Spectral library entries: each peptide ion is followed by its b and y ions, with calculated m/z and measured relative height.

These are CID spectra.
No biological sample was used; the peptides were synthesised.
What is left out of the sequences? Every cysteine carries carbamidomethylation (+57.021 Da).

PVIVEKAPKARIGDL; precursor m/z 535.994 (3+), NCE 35
(197.128,6%) = b2+
(310.213,3%) = b3+
(386.737,1%) = y7++
(435.264,9%) = y8++
(470.782,13%) = y9++
(599.351,6%) = y11++
(644.373,2%) = y6+
(648.885,25%) = y12++
(666.419,2%) = b6+
(705.427,100%) = y13++
(737.456,24%) = b7+
(754.962,8%) = y14++
(772.468,2%) = y7+
(869.520,5%) = y8+
(940.557,2%) = y9+

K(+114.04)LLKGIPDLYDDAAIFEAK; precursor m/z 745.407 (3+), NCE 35
(218.150,2%) = y2+
(299.208,1%) = b4++
(347.193,7%) = y3+
(356.229,4%) = b2+
(384.261,4%) = b6++
(432.727,3%) = y8++
(469.313,8%) = b3+
(490.240,12%) = y9++
(494.261,45%) = y4+
(546.842,76%) = b9++
(571.772,22%) = y10++
(597.408,4%) = b4+
(607.345,39%) = y5+
(628.314,100%) = y11++
(654.430,4%) = b5+
(678.382,46%) = y6+
(685.888,48%) = b11++
(734.354,42%) = y13++
(749.419,3%) = y7+
(767.514,80%) = b6+
(778.920,60%) = b13++
(790.896,2%) = y14++
(814.438,37%) = b14++
(819.406,3%) = y15++
(864.446,39%) = y8+
(870.980,69%) = b15++
(883.454,4%) = y16++
(939.996,9%) = y17++
(944.514,19%) = b16++
(979.594,90%) = b8+
(996.538,2%) = y18++
(1009.036,28%) = b17++
(1044.554,6%) = b18++
(1092.678,23%) = b9+
(1142.536,38%) = y10+
(1255.620,4%) = y11+
(1370.647,2%) = y12+
(1467.700,2%) = y13+

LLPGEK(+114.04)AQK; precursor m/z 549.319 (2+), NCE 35
(227.175,6%) = b2+
(436.235,100%) = y7++
(492.777,4%) = y8++
(588.346,2%) = y4+
(774.410,2%) = y6+
(871.463,32%) = y7+
(951.526,2%) = b8+

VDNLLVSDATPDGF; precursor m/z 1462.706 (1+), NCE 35
(435.187,9%) = y4+
(555.314,6%) = b5+
(607.272,3%) = y6+
(654.382,6%) = b6+
(809.331,41%) = y8+
(856.441,13%) = b8+
(908.400,20%) = y9+
(927.478,32%) = b9+
(1021.484,5%) = y10+
(1028.526,100%) = b10+
(1240.606,4%) = b12+
(1248.611,4%) = y12+
(1297.627,18%) = b13+
(1363.638,4%) = y13+

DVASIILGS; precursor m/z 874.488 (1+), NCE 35
(286.140,2%) = b3+
(373.172,1%) = b4+
(389.239,2%) = y4+
(486.256,12%) = b5+
(502.324,2%) = y5+
(589.356,3%) = y6+
(599.340,59%) = b6+
(660.393,4%) = y7+
(712.424,100%) = b7+
(759.461,4%) = y8+
(769.445,77%) = b8+

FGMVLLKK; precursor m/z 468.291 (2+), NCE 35
(147.113,18%) = y1+
(205.097,28%) = b2+
(251.192,3%) = y4++
(275.208,17%) = y2+
(300.726,1%) = y5++
(336.138,37%) = b3+
(366.246,42%) = y6++
(388.292,42%) = y3+
(394.757,53%) = y7++
(435.206,20%) = b4+
(501.376,80%) = y4+
(548.290,27%) = b5+
(600.444,100%) = y5+
(661.374,37%) = b6+
(731.485,62%) = y6+
(788.506,69%) = y7+
(789.469,33%) = b7+

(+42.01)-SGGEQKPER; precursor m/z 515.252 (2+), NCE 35
(175.119,19%) = y1+
(187.071,7%) = b2+
(244.093,28%) = b3+
(304.162,3%) = y2+
(315.148,5%) = b6++
(329.188,8%) = y5++
(373.135,11%) = b4+
(393.709,6%) = y6++
(401.214,100%) = y3+
(422.220,18%) = y7++
(428.196,2%) = b8++
(450.730,63%) = y8++
(501.194,24%) = b5+
(529.309,25%) = y4+
(629.289,4%) = b6+
(657.368,36%) = y5+
(726.342,8%) = b7+
(786.410,7%) = y6+
(843.432,1%) = y7+
(855.384,7%) = b8+
(900.453,8%) = y8+

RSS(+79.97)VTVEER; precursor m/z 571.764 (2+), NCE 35
(175.119,17%) = y1+
(244.140,28%) = b2+
(255.607,1%) = b4++
(266.640,2%) = y4++
(304.162,35%) = y2+
(317.164,2%) = y5++
(411.139,1%) = b3+
(433.204,18%) = y3+
(450.197,8%) = y7++
(484.708,12%) = b8++
(493.713,23%) = y8++
(510.207,14%) = b4+
(532.273,100%) = y4+
(611.255,34%) = b5+
(633.320,37%) = y5+
(710.323,8%) = b6+
(732.389,37%) = y6+
(839.366,18%) = b7+
(899.387,24%) = y7+
(968.408,19%) = b8+
(986.419,4%) = y8+

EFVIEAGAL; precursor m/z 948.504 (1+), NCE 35
(376.187,2%) = b3+
(460.240,4%) = y5+
(489.271,3%) = b4+
(573.324,5%) = y6+
(618.313,7%) = b5+
(672.393,1%) = y7+
(689.350,16%) = b6+
(746.372,16%) = b7+
(817.409,100%) = b8+

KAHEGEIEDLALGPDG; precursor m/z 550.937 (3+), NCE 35
(191.066,1%) = y2+
(288.119,19%) = y3+
(345.140,33%) = y4+
(383.198,8%) = b7++
(447.719,3%) = b8++
(458.225,23%) = y5+
(466.241,1%) = b4+
(505.233,4%) = b9++
(523.262,2%) = b5+
(529.262,5%) = y6+
(561.775,5%) = b10++
(597.293,61%) = b11++
(642.346,2%) = y7+
(652.305,4%) = b6+
(653.836,100%) = b12++
(682.346,76%) = b13++
(726.336,2%) = y14++
(730.873,13%) = b14++
(761.855,6%) = y15++
(788.386,28%) = b15++

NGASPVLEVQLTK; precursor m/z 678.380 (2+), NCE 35
(243.109,15%) = b3+
(248.160,3%) = y2+
(330.141,26%) = b4+
(361.245,5%) = y3+
(427.194,2%) = b5+
(465.287,1%) = y8++
(489.303,10%) = y4+
(513.813,24%) = y9++
(526.262,6%) = b6+
(557.329,28%) = y10++
(588.372,13%) = y5+
(592.848,4%) = y11++
(621.359,13%) = y12++
(639.346,6%) = b7+
(717.414,17%) = y6+
(768.389,6%) = b8+
(830.498,17%) = y7+
(867.457,5%) = b9+
(929.567,5%) = y8+
(995.516,4%) = b10+
(1026.619,100%) = y9+
(1108.600,4%) = b11+
(1113.651,35%) = y10+
(1184.688,2%) = y11+
(1209.647,3%) = b12+